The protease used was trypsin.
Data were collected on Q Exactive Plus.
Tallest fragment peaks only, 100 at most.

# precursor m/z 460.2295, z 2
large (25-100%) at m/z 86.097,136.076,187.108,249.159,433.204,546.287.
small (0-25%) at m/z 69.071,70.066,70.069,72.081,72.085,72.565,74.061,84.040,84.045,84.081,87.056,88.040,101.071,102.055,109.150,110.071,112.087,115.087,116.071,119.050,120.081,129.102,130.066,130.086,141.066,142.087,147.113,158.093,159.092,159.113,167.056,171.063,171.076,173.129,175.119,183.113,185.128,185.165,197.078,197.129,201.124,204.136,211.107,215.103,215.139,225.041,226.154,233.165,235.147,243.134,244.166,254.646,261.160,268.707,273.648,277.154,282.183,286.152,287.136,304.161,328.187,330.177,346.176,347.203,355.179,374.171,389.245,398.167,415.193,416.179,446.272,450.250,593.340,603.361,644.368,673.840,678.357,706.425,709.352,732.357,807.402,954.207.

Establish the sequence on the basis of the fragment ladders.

The precursor at m/z 460.2295, charge 2+, has a neutral mass of 918.444 Da.

y ladder, starting at 19.018 for water plus a proton, read from the C-terminus:
y1 175.119: +156.101 = R
y2 304.161: +129.042 = E
y3 433.204: +129.043 = E
y4 546.287: +113.083 = L/I
y5 709.352: +163.065 = Y
From: last y ion; to: whole peptide (MH+); difference: 210.10 = residues left unassigned

b series from the N-terminal end, starting value H+ (1.007):
b 211.107: +210.100 = residues left unassigned
b 374.171: +163.064 = Y

The steps fix [210.100]YLEER, where a mass stands for residues that they leave open. Any L could be I.

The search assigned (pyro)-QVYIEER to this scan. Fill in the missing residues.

210.100 = (pyro)-QV (calculated 210.100)
Peptide mass: 918.445 Da (calculated).

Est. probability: 99%
Peaks accounted for: 72.08 is immonium V, 84.05 is a1, 86.10 is immonium L/I, 101.07 is immonium Q, 102.06 is immonium E, 112.09 is immonium R-NH3, 136.08 is immonium Y, 158.09 is y1-NH3, 175.12 is y1, 183.11 is a2, 211.11 is b2, 215.14 is IE-CO internal, 243.13 is IE internal, 249.16 is YI-CO internal, 273.65 is y4++, 277.15 is YI internal, 286.15 is y2-H2O, 287.14 is y2-NH3, 304.16 is y2, 346.18 is a3, 355.18 is y5++, 374.17 is b3, 415.19 is y3-H2O, 416.18 is y3-NH3, 433.20 is y3, 546.29 is y4, 709.35 is y5
Further peaks fit a co-eluting peptide: DVIFVATR (2+, m/z 460.76): 215.10 is b2, 328.19 is b3, 347.20 is y3, 446.27 is y4, 593.34 is y5, 706.43 is y6